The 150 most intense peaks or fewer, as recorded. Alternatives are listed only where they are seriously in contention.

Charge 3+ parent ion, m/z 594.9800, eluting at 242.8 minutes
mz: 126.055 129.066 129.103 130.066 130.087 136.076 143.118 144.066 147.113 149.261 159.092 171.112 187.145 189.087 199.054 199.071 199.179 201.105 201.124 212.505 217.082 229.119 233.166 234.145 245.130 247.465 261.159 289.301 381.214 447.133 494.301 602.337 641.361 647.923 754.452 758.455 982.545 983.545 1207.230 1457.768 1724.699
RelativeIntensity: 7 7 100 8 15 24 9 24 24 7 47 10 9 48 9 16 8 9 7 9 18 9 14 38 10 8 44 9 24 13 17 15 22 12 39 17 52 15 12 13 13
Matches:
1. DTDDIKIPMLFLFSK, probability 0.90
Mods: none
Chemical formula: C83H131N17O24S
Monoisotopic mass: 1781.9274 Da
Error: -5.1 ppm
Bond coverage: 9 of 14
From protein: ER degradation-enhancing alpha-mannosidase-like protein 3 (EDEM3, Q9BZQ6)
Position in protein: 756-770
Measured neutral mass: 1781.918 Da
Fragment ions: 129.103 = y1-H2O | 982.545 = y8 | 189.087 = a2 | 261.159 = internal LF | 754.452 = y6 | 234.145 = y2 | 381.214 = y3 | 147.113 = y1 | 641.361 = y5 | 217.082 = b2 | 494.301 = y4 | 199.071 = b2-H2O | 983.545 = y8 M+1 | 130.087 = y1-NH3 | 602.337 = internal PMLFL | 233.166 = internal LF-CO | 447.133 = b4 | 245.130 = internal ML | 229.119 = internal DI | 201.124 = internal DI-CO

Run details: The sample comes from Homo sapiens. Sample conditions: material: colon mucosa biopsy (sigmoid); clinical group: ulcerative colitis (non-inflamed tissue); method: nanoLC C18, Q Exactive Plus, positive DDA, label-free. Digestion of the proteins employed trypsin. Note that fragmentation was by HCD.